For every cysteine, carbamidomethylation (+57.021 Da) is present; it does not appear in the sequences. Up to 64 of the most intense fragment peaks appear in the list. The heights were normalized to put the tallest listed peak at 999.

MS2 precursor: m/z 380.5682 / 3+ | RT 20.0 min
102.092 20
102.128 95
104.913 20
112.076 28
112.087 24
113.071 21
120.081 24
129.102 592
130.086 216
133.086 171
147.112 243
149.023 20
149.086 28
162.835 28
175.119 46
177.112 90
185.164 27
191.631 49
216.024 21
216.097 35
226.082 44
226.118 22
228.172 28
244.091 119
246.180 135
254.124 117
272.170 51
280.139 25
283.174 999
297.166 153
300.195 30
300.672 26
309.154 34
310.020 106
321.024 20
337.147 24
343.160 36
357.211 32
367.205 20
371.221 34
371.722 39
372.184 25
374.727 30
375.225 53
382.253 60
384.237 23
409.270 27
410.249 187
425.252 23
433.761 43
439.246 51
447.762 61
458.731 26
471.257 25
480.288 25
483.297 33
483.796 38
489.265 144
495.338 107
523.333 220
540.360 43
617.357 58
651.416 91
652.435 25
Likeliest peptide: [Delta:H(2)C(2)]-NRIIKNEVK - 0.85; alternatively another sequence or form - 0.15
Share of listed intensity explained: 49%
Taxon: Homo sapiens
Assignments:
102.092 20 none
102.128 95 none
104.913 20 none
112.076 28 none
112.087 24 imm R-NH3
113.071 21 a1
120.081 24 none
129.102 592 y1-H2O
130.086 216 y1-NH3
133.086 171 none
147.112 243 y1
149.023 20 none
149.086 28 b2^2
162.835 28 none
175.119 46 none
177.112 90 none
185.164 27 none
191.631 49 none
216.024 21 none
216.097 35 none
226.082 44 none
226.118 22 none
228.172 28 y2-H2O
244.091 119 none
246.180 135 y2
254.124 117 none
272.170 51 none
280.139 25 b2-NH3
283.174 999 none
297.166 153 b2
300.195 30 none
300.672 26 y5-NH3^2
309.154 34 none
310.020 106 none
321.024 20 none
337.147 24 none
343.160 36 int(NEV)
357.211 32 y3-H2O
367.205 20 none
371.221 34 none
371.722 39 none
372.184 25 int(KNE)
374.727 30 b6-NH3^2
375.225 53 y3
382.253 60 a3
384.237 23 none
409.270 27 none
410.249 187 b3
425.252 23 none
433.761 43 none
439.246 51 b7-NH3^2
447.762 61 b7^2
458.731 26 none
471.257 25 y4-H2O
480.288 25 none
483.297 33 none
483.796 38 none
489.265 144 y4
495.338 107 a4
523.333 220 b4
540.360 43 none
617.357 58 y5
651.416 91 none
652.435 25 none

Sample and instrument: The sample is from Homo sapiens. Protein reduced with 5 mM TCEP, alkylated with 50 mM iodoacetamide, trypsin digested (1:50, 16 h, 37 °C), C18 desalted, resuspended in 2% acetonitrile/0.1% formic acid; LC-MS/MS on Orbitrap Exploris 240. The sample: treatment: untreated. Protease for the digest: trypsin. Spectra were recorded on Orbitrap Exploris 240 using HCD fragmentation.